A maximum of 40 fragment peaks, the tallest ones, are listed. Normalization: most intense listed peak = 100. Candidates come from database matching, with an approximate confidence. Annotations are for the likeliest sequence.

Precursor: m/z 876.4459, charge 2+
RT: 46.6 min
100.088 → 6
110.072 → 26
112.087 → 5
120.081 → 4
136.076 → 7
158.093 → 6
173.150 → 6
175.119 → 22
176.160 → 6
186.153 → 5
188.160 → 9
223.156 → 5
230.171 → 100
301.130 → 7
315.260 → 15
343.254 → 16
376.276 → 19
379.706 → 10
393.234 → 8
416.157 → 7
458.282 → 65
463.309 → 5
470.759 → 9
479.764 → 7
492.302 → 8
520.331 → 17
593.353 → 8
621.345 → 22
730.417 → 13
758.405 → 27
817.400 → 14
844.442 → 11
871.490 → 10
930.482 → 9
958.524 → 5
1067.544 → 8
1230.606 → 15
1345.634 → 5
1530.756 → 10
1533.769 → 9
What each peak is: 175.12 y1 +R | 343.25 b1 +[+229.1629]-L | 458.28 b2 +D | 621.35 b3 +Y | 758.41 b4 +H | 871.49 b5 +I | 958.52 b6 +S | 479.76 b6²⁺ | 158.09 y1-NH3 | 817.40 y7-CH4SO | 930.48 y8-CH4SO | 1067.54 y9-CH4SO | 1230.61 y10-CH4SO | 1345.63 y11-CH4SO | 470.76 b6-H2O²⁺ | 315.26 a1 | 593.35 a3 | 844.44 precursor-CH4SO²⁺ | 301.13 int YH | 416.16 int DYH | 110.07 imm(H) | 112.09 imm(R-NH3) | 136.08 imm(Y) | 230.17 intact tag
Candidates:
1. [+229.1629]-LDYHISVQNM[+15.9949]MR (tentative)
2. [+229.1629]-LDYHISVQNMM[+15.9949]R (tentative)
Protein: ATP synthase peripheral stalk subunit b, mitochondrial (Atp5pb, Q9CQQ7); Position in protein: 197-208

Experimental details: Source species: Mus musculus. Sample conditions: material: skeletal muscle. The enzyme used for digestion was trypsin. The peptides were measured on Q Exactive HF.